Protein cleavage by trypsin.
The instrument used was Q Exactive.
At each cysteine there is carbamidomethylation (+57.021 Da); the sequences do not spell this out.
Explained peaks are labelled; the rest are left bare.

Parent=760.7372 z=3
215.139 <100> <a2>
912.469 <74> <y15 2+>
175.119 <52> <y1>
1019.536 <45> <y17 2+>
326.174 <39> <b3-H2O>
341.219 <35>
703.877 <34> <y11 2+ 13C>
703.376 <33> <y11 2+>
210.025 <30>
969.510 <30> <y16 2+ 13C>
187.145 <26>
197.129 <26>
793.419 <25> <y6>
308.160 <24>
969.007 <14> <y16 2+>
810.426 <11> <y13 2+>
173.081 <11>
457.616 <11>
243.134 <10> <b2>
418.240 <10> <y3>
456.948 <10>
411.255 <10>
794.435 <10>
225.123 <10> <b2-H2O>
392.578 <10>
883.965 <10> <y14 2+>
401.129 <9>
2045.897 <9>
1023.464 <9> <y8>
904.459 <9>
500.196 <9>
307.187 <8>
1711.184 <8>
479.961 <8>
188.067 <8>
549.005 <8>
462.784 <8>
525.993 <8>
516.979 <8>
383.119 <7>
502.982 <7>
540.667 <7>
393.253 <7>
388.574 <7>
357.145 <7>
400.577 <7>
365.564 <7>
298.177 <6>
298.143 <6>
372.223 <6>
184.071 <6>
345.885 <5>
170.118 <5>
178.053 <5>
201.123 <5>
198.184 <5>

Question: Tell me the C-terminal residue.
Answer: Arginine, symbol R.

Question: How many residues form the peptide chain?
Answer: A total of 19 residues.

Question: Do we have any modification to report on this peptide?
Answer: No, nothing to report.

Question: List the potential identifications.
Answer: EITLGFVDLLRDDFVEKDR (almost certain)

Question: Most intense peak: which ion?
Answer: That's a2 at m/z 215.139, in other words the first 2 residues (EI), charge 1+, minus CO.

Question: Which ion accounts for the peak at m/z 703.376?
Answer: m/z 703.376 = y11 2+; the last 11 residues (LLRDDFVEKDR), charge 2+.

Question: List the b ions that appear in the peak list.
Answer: b2.